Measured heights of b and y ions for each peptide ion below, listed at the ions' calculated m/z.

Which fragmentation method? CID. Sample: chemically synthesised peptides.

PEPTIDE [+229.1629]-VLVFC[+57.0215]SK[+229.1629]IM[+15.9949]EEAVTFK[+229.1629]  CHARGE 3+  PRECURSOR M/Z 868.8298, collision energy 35
x:329.239 ab:200 ann:b1; x:376.276 ab:400 ann:y1; x:442.323 ab:400 ann:b2; x:523.344 ab:200 ann:y2; x:541.391 ab:400 ann:b3
x:624.392 ab:599 ann:y3; x:646.894 ab:599 ann:b7(2+); x:688.460 ab:200 ann:b4; x:703.436 ab:599 ann:b8(2+); x:723.460 ab:400 ann:y4
x:776.953 ab:200 ann:b9(2+); x:794.497 ab:400 ann:y5; x:841.475 ab:999 ann:b10(2+); x:905.996 ab:200 ann:b11(2+); x:923.540 ab:200 ann:y6
x:941.515 ab:400 ann:b12(2+); x:959.015 ab:599 ann:y12(2+); x:991.049 ab:599 ann:b13(2+); x:1032.549 ab:599 ann:y13(2+); x:1052.583 ab:200 ann:y7
x:1082.083 ab:400 ann:y14(2+); x:1138.625 ab:599 ann:y15(2+)

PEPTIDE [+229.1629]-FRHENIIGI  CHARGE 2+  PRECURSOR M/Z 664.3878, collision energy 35
x:377.239 ab:10 ann:b1; x:400.224 ab:60 ann:b4(2+); x:457.246 ab:390 ann:b5(2+); x:513.788 ab:559 ann:b6(2+); x:533.340 ab:50 ann:b2
x:570.330 ab:999 ann:b7(2+); x:598.841 ab:300 ann:b8(2+); x:795.436 ab:30 ann:y7; x:799.441 ab:40 ann:b4; x:913.484 ab:20 ann:b5
x:951.537 ab:20 ann:y8; x:1026.568 ab:60 ann:b6

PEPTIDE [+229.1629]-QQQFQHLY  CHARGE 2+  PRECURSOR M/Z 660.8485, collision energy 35
x:295.165 ab:20 ann:y2; x:358.229 ab:20 ann:b1; x:432.224 ab:80 ann:y3; x:486.287 ab:20 ann:b2; x:513.770 ab:999 ann:b6(2+)
x:560.283 ab:10 ann:y4; x:570.312 ab:619 ann:b7(2+); x:614.346 ab:80 ann:b3; x:707.351 ab:10 ann:y5; x:761.414 ab:80 ann:b4
x:889.473 ab:400 ann:b5; x:1026.532 ab:60 ann:b6

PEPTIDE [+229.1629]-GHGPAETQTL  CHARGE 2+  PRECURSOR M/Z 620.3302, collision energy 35
x:233.150 ab:30 ann:y2; x:287.192 ab:20 ann:b1; x:325.185 ab:60 ann:b5(2+); x:361.208 ab:30 ann:y3; x:389.706 ab:240 ann:b6(2+)
x:424.251 ab:270 ann:b2; x:440.230 ab:190 ann:b7(2+); x:462.256 ab:40 ann:y4; x:481.272 ab:180 ann:b3; x:504.259 ab:999 ann:b8(2+)
x:554.783 ab:829 ann:b9(2+); x:578.325 ab:20 ann:b4; x:591.298 ab:20 ann:y5; x:649.362 ab:170 ann:b5; x:759.388 ab:50 ann:y7
x:778.405 ab:420 ann:b6; x:816.410 ab:130 ann:y8; x:879.452 ab:150 ann:b7; x:953.469 ab:10 ann:y9; x:1007.511 ab:70 ann:b8

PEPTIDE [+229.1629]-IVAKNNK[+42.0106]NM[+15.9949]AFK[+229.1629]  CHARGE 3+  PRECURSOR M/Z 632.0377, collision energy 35
x:262.176 ab:40 ann:y2(2+); x:321.231 ab:20 ann:b4(2+); x:343.254 ab:10 ann:b1; x:371.212 ab:90 ann:y4(2+); x:376.276 ab:849 ann:y1
x:378.252 ab:60 ann:b5(2+); x:428.233 ab:190 ann:y5(2+); x:435.274 ab:30 ann:b6(2+); x:442.323 ab:20 ann:b2; x:513.360 ab:230 ann:b3
x:520.327 ab:320 ann:b7(2+); x:523.344 ab:999 ann:y2; x:570.308 ab:230 ann:y7(2+); x:577.348 ab:240 ann:b8(2+); x:594.381 ab:959 ann:y3
x:627.329 ab:20 ann:y8(2+); x:641.455 ab:160 ann:b4; x:650.866 ab:310 ann:b9(2+); x:686.384 ab:380 ann:b10(2+); x:691.377 ab:30 ann:y9(2+)
x:741.417 ab:310 ann:y4; x:755.498 ab:160 ann:b5; x:759.919 ab:210 ann:b11(2+); x:776.429 ab:40 ann:y11(2+); x:855.460 ab:500 ann:y5
x:869.541 ab:360 ann:b6; x:1025.565 ab:40 ann:y6; x:1039.646 ab:130 ann:b7; x:1139.608 ab:20 ann:y7; x:1153.689 ab:30 ann:b8
x:1253.651 ab:10 ann:y8

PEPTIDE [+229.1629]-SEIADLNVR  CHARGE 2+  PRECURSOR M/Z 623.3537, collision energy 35
x:274.187 ab:10 ann:y2; x:317.202 ab:30 ann:b1; x:388.230 ab:10 ann:y3; x:446.245 ab:140 ann:b2; x:501.314 ab:999 ann:y4
x:559.329 ab:100 ann:b3; x:616.341 ab:20 ann:y5; x:630.366 ab:60 ann:b4; x:687.378 ab:60 ann:y6; x:745.393 ab:949 ann:b5
x:800.462 ab:110 ann:y7; x:858.477 ab:70 ann:b6; x:929.505 ab:50 ann:y8; x:972.520 ab:130 ann:b7; x:1071.588 ab:70 ann:b8

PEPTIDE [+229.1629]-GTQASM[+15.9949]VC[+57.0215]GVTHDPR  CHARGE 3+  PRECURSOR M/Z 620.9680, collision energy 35
x:272.172 ab:545 ann:y2; x:587.335 ab:15 ann:b4; x:594.268 ab:15 ann:y10(2+); x:781.395 ab:15 ann:y7; x:795.366 ab:999 ann:b13(2+)

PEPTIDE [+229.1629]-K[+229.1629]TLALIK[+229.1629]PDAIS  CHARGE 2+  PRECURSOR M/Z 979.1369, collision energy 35
x:502.251 ab:10 ann:y5; x:587.428 ab:70 ann:b1; x:688.476 ab:20 ann:b2; x:728.515 ab:310 ann:b7(2+); x:777.042 ab:10 ann:b8(2+)
x:801.560 ab:40 ann:b3; x:834.555 ab:999 ann:b9(2+); x:859.509 ab:60 ann:y6; x:870.074 ab:190 ann:b10(2+); x:872.597 ab:60 ann:b4
x:926.616 ab:360 ann:b11(2+); x:985.681 ab:60 ann:b5; x:1085.677 ab:20 ann:y8; x:1098.765 ab:90 ann:b6; x:1156.714 ab:20 ann:y9
x:1269.798 ab:10 ann:y10; x:1370.846 ab:30 ann:y11; x:1456.023 ab:30 ann:b7

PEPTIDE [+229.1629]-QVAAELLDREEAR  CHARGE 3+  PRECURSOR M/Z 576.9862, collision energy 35
x:175.119 ab:50 ann:y1; x:246.156 ab:350 ann:y2; x:330.675 ab:310 ann:y5(2+); x:358.229 ab:60 ann:b1; x:375.199 ab:40 ann:y3
x:457.297 ab:50 ann:b2; x:501.272 ab:330 ann:y8(2+); x:504.241 ab:60 ann:y4; x:528.334 ab:70 ann:b3; x:565.794 ab:20 ann:y9(2+)
x:599.371 ab:80 ann:b4; x:601.312 ab:30 ann:y10(2+); x:613.359 ab:40 ann:b9(2+); x:636.831 ab:30 ann:y11(2+); x:660.342 ab:20 ann:y5
x:677.880 ab:140 ann:b10(2+); x:686.365 ab:80 ann:y12(2+); x:728.414 ab:500 ann:b5; x:742.401 ab:999 ann:b11(2+); x:777.920 ab:270 ann:b12(2+)
x:841.498 ab:70 ann:b6; x:954.582 ab:10 ann:b7; x:1069.609 ab:140 ann:b8

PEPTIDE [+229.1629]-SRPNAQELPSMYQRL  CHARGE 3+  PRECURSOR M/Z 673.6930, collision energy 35
x:288.203 ab:28 ann:y2; x:342.703 ab:55 ann:b4(2+); x:378.222 ab:28 ann:b5(2+); x:416.262 ab:28 ann:y3; x:442.251 ab:139 ann:b6(2+)
x:447.729 ab:111 ann:y7(2+); x:473.303 ab:83 ann:b2; x:506.772 ab:833 ann:b7(2+); x:563.314 ab:833 ann:b8(2+); x:570.356 ab:55 ann:b3
x:579.325 ab:139 ann:y4; x:611.841 ab:111 ann:b9(2+); x:632.821 ab:55 ann:y10(2+); x:655.357 ab:833 ann:b10(2+); x:684.399 ab:28 ann:b4
x:710.365 ab:111 ann:y5; x:720.877 ab:333 ann:b11(2+); x:773.888 ab:139 ann:y13(2+); x:797.397 ab:166 ann:y6; x:802.409 ab:278 ann:b12(2+)
x:866.438 ab:222 ann:b13(2+); x:883.495 ab:28 ann:b6; x:894.450 ab:999 ann:y7; x:944.488 ab:55 ann:b14(2+); x:1007.534 ab:166 ann:y8
x:1012.537 ab:83 ann:b7; x:1125.621 ab:139 ann:b8; x:1136.577 ab:55 ann:y9

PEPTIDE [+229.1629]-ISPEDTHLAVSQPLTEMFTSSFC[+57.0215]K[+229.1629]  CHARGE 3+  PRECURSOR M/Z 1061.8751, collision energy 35
x:376.276 ab:122 ann:y1; x:430.286 ab:49 ann:b2; x:505.261 ab:122 ann:b7(2+); x:536.306 ab:49 ann:y2; x:561.803 ab:122 ann:b8(2+)
x:597.322 ab:268 ann:b9(2+); x:618.801 ab:49 ann:y8(2+); x:646.856 ab:122 ann:b10(2+); x:656.382 ab:24 ann:b4; x:683.375 ab:49 ann:y3
x:690.372 ab:97 ann:b11(2+); x:733.846 ab:24 ann:y10(2+); x:754.401 ab:146 ann:b12(2+); x:770.407 ab:122 ann:y4; x:771.409 ab:195 ann:b5
x:790.389 ab:49 ann:y11(2+); x:802.928 ab:49 ann:b13(2+); x:838.915 ab:195 ann:y12(2+); x:857.439 ab:171 ann:y5; x:859.470 ab:97 ann:b14(2+)
x:872.456 ab:122 ann:b6; x:958.487 ab:195 ann:y6; x:974.515 ab:97 ann:b16(2+); x:995.994 ab:97 ann:y15(2+); x:1009.515 ab:73 ann:b7
x:1031.513 ab:268 ann:y16(2+); x:1040.035 ab:999 ann:b17(2+); x:1105.555 ab:146 ann:y7; x:1113.569 ab:97 ann:b18(2+); x:1122.599 ab:73 ann:b8
x:1156.584 ab:97 ann:y18(2+); x:1193.636 ab:97 ann:b9; x:1207.108 ab:49 ann:y19(2+); x:1207.609 ab:97 ann:b20(2+); x:1236.595 ab:97 ann:y8
x:1251.125 ab:97 ann:b21(2+); x:1264.622 ab:49 ann:y20(2+); x:1292.705 ab:122 ann:b10; x:1324.659 ab:49 ann:b22(2+); x:1329.143 ab:49 ann:y21(2+)
x:1365.638 ab:73 ann:y9; x:1379.737 ab:24 ann:b11; x:1404.675 ab:49 ann:b23(2+); x:1421.185 ab:24 ann:y23(2+); x:1466.686 ab:49 ann:y10
x:1507.795 ab:49 ann:b12; x:1676.823 ab:195 ann:y12; x:1891.913 ab:24 ann:y14